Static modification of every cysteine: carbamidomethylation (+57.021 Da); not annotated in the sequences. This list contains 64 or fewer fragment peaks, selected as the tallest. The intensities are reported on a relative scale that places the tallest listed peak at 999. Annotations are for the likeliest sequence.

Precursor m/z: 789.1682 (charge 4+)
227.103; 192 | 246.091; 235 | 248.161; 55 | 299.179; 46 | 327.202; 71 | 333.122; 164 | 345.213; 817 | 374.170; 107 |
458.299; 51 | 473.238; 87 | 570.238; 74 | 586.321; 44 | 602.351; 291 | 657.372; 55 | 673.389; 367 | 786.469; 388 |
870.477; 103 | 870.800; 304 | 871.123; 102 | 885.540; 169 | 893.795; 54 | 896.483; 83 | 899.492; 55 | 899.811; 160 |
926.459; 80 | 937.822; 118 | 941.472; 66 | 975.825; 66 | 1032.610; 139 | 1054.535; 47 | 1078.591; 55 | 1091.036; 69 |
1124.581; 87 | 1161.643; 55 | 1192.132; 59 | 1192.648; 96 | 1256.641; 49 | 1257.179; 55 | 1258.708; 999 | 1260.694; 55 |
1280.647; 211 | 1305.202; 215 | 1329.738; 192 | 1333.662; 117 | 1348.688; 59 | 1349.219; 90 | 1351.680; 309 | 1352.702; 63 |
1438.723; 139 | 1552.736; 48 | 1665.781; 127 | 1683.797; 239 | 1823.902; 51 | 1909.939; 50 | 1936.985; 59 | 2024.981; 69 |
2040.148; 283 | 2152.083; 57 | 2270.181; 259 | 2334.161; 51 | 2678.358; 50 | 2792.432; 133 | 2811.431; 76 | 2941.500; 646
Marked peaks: y(2) 248.161; y(3) 345.213; y(4) 458.299; y(6) 602.351; y(7) 673.389; y(8) 786.469; y(9) 885.540; y(10) 1032.610; y(11) 1161.643; y(12) 1258.708; y(13) 1329.738; y(19) 2040.148; y(21) 2270.181; y(22) 2+ 1192.132; y(24) 2+ 1305.202; y(24) 3+ 870.477; y(27) 2941.500; b(25) 2+ 1348.688; y(3)-H2O 327.202; b(25)-H2O 2678.358; b(26)-NH3 2792.432; internal PE 227.103; internal MN 246.091; internal MNS 333.122; internal PEF 374.170; internal PEFV 473.238; internal PEIDD 570.238; internal PEFVL 586.321
Leading candidate: IVMNSPEIDDLRSPEKAPEFVLAGSIPTK
Est. probability: 0.99
PTMs: none
Intensity explained: 65%
Cleavages seen: 16 of 28
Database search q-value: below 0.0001
From protein: mRNA N(6)-methyladenine demethylase (SMACR_03476, A0A8S8ZQA7)
Stretches of unproven order: I1-V2, M3-S5, P6-E7, L11-K16, G24-S25, T28-K29

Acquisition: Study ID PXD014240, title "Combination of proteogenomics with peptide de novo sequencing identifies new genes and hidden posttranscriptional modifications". organism=Sordaria macrospora. Cleavage enzyme: trypsin.